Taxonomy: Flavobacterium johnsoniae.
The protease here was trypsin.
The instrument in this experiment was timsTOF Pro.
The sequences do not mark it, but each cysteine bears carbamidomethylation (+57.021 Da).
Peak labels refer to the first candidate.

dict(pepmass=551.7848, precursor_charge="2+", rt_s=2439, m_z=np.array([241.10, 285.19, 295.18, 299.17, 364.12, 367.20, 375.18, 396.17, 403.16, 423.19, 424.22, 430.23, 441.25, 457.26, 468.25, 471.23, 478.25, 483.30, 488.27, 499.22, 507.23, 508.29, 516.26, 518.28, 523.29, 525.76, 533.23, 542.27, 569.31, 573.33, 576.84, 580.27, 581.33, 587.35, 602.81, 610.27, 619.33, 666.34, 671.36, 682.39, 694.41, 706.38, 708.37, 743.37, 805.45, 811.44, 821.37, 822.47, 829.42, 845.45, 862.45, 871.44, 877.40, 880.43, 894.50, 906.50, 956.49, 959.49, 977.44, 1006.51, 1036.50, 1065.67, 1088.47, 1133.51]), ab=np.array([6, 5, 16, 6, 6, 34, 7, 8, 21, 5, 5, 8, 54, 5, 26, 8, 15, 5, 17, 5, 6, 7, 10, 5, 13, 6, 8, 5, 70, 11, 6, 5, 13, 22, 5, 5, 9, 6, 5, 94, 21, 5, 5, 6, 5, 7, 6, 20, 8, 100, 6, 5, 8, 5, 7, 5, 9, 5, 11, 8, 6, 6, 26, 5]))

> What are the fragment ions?
441.25 = y3, 569.31 = y4, 682.39 = y5, 845.45 = y6, 424.22 = y3-NH3, 956.49 = y7-NH3, 403.16 = b3-H2O, 516.26 = b4-H2O

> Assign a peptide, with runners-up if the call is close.
EQYLQFFK
Match confidence: 0.98

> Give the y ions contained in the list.
y3, y4, y5 and y6.

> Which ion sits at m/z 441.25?
The peak at m/z 441.25 is y3: the last 3 residues (FFK), charge 1+.

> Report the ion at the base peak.
The signal at m/z 845.45 corresponds to y6, namely the last 6 residues (YLQFFK), charge 1+.

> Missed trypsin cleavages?
None present.